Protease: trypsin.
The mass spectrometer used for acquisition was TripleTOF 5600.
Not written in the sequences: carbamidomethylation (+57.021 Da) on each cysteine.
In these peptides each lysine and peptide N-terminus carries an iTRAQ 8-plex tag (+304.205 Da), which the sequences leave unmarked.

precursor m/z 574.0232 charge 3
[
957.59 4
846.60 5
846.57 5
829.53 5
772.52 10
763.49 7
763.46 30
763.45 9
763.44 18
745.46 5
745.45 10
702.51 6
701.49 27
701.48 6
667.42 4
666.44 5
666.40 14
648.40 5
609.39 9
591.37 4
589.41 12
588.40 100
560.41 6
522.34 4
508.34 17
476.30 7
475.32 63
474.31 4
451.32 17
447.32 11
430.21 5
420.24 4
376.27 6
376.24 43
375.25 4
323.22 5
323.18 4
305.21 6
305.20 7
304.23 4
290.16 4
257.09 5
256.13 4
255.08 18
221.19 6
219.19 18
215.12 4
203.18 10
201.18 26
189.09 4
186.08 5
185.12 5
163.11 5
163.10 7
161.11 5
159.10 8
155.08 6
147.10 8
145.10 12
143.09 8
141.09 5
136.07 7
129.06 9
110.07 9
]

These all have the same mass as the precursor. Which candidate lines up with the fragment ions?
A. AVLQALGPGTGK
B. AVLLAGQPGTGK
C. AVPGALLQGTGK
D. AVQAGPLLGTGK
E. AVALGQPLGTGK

B - AVLLAGQPGTGK. Ion types: b and y; matched: 10 for A, 13 for B, 7 for C, 7 for D and 7 for E.

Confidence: 0.99
Fragment ions: 305.20 y3^2, 305.21 tag ion, 376.24 b1, 447.32 a2, 451.32 y1, 475.32 b2, 508.34 y2, 560.41 a3, 588.40 b3, 591.37 y3-18, 609.39 y3, 648.40 y4-18, 666.40 y4, 701.49 b4, 745.45 y5-18, 763.46 y5, 772.52 b5, 829.53 b6, 957.59 b7